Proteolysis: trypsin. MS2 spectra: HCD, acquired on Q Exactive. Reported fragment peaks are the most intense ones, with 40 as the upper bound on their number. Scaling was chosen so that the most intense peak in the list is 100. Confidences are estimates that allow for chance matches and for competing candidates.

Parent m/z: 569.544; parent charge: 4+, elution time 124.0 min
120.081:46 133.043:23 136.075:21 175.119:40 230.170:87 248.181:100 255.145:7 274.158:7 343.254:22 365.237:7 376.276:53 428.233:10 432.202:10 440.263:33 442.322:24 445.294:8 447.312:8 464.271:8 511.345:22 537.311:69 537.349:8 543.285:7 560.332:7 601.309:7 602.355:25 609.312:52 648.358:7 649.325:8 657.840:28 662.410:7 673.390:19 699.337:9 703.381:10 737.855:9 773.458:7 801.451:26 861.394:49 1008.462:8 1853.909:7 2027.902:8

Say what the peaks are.
175.119 -> y1+ +R, 432.202 -> y3+ +PC(cam), 609.312 -> y10++, 657.840 -> y11++ +P, 737.855 -> y12++ +C(cam), 343.254 -> b1+ +(tmt)-L, 442.322 -> b2+ +V, 602.355 -> b3+ +C(cam), 673.390 -> b4+ +A, 801.451 -> b5+ +Q, 699.337 -> y5-NH3+, 649.325 -> y11-NH3++, 773.458 -> a5+, 120.081 -> immonium F, 133.043 -> immonium C(cam), 230.170 -> intact tag

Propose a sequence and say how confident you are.
(tmt)-LVC(cam)AQC(cam)PPGTFVQRPC(cam)R
Confidence: confident, 99%

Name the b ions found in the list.
b1, b2, b3, b4 and b5.

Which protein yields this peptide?
Tumor necrosis factor receptor superfamily member 6B (TNFRSF6B, O95407), residues 47 to 63.

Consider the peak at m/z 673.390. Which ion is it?
The signal at m/z 673.390 corresponds to b4+, namely the first 4 residues (LVCA), charge 1+.